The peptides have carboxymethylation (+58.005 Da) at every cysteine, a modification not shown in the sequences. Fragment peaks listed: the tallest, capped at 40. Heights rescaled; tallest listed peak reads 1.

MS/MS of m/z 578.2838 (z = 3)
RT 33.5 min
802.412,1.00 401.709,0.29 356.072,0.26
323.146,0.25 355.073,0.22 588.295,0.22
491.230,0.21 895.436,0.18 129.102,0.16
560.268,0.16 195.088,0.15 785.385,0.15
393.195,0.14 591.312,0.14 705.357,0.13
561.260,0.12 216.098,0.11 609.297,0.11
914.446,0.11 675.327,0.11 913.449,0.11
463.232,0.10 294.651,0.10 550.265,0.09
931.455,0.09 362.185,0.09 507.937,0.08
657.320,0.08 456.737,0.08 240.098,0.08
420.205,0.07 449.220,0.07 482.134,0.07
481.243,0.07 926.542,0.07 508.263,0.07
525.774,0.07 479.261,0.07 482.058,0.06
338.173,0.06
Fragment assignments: y6 (591.312) | y7 +N (705.357) | y8 +P (802.412) | y8^2 (401.709) | y13^2 (657.320) | b2 +GH (195.088) | b3 +Q (323.146) | b4 +P (420.205) | b6 +PA (588.295) | b6^2 (294.651) | b7 +S (675.327) | b7^2 (338.173) | b9 +QQ (931.455) | y1-H2O (129.102) | y8-NH3 (785.385) | y9-NH3 (913.449) | y9-H2O^2 (456.737) | b8-H2O^2 (393.195) | internal SQ (216.098) | internal PPASQ (481.243) | y9-NH3+i (914.446)
Best candidate: GHQPPASQQPNANTTGK [secure, 99%]
PTMs: none
Calculated monoisotopic mass: 1731.8289 Da
Explained intensity: 63%
Bond coverage: 8 of 16
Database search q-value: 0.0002
Source protein: Ubiquitin carboxyl-terminal hydrolase 31 (USP31, Q70CQ4)
Protein's organism: Homo sapiens
Order not fixed by the main ion series: G1-H2, P5-A6, A12-K17

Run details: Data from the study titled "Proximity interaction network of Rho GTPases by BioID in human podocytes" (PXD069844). Source organism: Homo sapiens. Experimental condition: material: immortalized podocytes, streptavidin pulldown; treatment: BioID bait Rac1; genotype: wild type. Protease used: trypsin. Spectrometer: Orbitrap Fusion.